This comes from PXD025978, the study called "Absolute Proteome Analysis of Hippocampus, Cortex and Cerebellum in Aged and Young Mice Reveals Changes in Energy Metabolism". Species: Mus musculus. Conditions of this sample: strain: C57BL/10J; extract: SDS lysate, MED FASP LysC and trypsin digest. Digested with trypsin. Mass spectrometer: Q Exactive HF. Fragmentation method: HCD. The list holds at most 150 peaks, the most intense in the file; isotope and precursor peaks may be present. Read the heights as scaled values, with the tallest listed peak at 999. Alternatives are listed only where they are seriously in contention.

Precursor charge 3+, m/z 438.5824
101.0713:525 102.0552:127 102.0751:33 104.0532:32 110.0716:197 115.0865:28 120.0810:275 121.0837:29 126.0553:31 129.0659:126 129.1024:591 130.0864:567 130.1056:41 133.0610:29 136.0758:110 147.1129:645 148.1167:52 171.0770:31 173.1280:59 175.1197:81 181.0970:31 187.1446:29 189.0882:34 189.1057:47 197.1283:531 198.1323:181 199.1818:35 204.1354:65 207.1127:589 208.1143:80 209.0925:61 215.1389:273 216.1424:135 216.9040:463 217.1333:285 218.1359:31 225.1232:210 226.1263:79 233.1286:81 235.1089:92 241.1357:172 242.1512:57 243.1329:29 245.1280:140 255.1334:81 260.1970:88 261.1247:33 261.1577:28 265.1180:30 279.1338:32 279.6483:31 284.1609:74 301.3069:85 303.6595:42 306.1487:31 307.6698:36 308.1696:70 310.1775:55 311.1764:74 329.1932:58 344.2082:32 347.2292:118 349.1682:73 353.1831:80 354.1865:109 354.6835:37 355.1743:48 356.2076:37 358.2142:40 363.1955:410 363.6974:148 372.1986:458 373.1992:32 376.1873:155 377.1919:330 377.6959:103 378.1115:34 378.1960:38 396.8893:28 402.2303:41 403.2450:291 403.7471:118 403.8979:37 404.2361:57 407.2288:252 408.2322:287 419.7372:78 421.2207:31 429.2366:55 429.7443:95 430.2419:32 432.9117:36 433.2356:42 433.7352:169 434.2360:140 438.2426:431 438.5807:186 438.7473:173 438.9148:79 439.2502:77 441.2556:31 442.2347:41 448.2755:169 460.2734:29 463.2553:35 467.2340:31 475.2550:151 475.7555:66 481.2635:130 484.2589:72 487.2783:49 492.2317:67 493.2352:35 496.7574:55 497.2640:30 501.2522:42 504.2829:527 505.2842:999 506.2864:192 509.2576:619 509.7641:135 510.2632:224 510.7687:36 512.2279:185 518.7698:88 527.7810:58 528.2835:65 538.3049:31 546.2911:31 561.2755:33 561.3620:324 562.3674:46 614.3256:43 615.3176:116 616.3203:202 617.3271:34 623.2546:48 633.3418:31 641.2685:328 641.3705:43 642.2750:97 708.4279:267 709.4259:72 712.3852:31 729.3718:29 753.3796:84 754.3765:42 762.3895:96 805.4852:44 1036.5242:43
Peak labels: 110.0716 imm H, 120.0810 imm F, 121.0837 imm F isotope, 129.1024 y1-H2O, 130.0864 y1-NH3, 130.1056 y1-H2O isotope, 147.1129 y1, 148.1167 y1 isotope, 255.1334 b4++, 260.1970 y2, 303.6595 b5++, 344.2082 a3, 347.2292 y3, 354.1865 b3-H2O, 355.1743 b3-NH3, 358.2142 int(PFL), 372.1986 b3, 373.1992 b3 isotope, 377.1919 b6++, 377.6959 b6++ isotope, 378.1960 b6++ 2nd isotope, 403.2450 y7++, 403.7471 y7++ isotope, 432.9117 p-NH3+++, 433.7352 b7++, 434.2360 b7++ isotope, 438.5807 p+++, 438.9148 p+++ isotope, 439.2502 p+++ 2nd isotope, 448.2755 y4, 475.2550 b8-H2O++, 475.7555 b8-H2O++ isotope, 481.2635 a4, 484.2589 b8++, 492.2317 b4-NH3, 493.2352 b4-NH3 isotope, 509.2576 b4, 510.2632 b4 isotope, 518.7698 b9-H2O++, 527.7810 b9++, 528.2835 b9++ isotope, 546.2911 int(PFLTS), 561.3620 y5, 562.3674 y5 isotope, 708.4279 y6, 709.4259 y6 isotope, 753.3796 b6, 754.3765 b6 isotope, 805.4852 y7, 1036.5242 b9-H2O
Matches: {"NTRHPFLTSLK": 0.99}
Formula: C59H96N18O16 | Bond coverage: 8 of 10 | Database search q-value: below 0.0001 | Precursor neutral mass: 1312.725 Da